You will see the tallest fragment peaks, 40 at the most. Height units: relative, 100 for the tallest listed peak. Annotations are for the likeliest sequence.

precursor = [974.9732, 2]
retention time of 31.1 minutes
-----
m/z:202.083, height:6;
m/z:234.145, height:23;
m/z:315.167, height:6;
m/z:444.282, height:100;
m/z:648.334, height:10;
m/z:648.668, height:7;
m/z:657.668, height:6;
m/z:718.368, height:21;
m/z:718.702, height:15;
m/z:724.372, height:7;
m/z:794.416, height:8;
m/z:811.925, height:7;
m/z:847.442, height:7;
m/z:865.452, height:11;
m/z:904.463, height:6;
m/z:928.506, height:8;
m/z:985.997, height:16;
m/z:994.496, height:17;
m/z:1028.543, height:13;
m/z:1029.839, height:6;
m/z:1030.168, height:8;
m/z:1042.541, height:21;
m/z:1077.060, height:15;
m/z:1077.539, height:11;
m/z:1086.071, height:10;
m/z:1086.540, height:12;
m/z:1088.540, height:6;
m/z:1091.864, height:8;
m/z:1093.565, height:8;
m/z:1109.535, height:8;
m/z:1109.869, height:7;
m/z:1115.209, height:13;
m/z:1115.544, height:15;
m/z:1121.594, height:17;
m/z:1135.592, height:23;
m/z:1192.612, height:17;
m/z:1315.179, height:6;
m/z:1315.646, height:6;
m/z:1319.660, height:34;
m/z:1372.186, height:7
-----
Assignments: b2 (202.083); b3 (315.167); y7 (794.416); y8-H2O (847.442); y8 (865.452); y9 (994.496); y10 (1093.565); y12 (1319.660)
Putative peptide: NSLGGSNPEVEASASIFNR [very likely, 90%]
Formula: C81H129N25O31; Monoisotopic mass: 1947.9286 Da; Error: +1.6 ppm; Cleavages seen: 7 of 18; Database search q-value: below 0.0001; Observed mass: 1947.932 Da

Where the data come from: Species in the dataset: Cellulophaga lytica and Pseudosulfitobacter pseudonitzschiae. Recorded for this sample: material: cells from agar colonies; medium: RMAR agar (1.2% agar). Enzyme: trypsin. Acquisition: HCD on Orbitrap Exploris 480.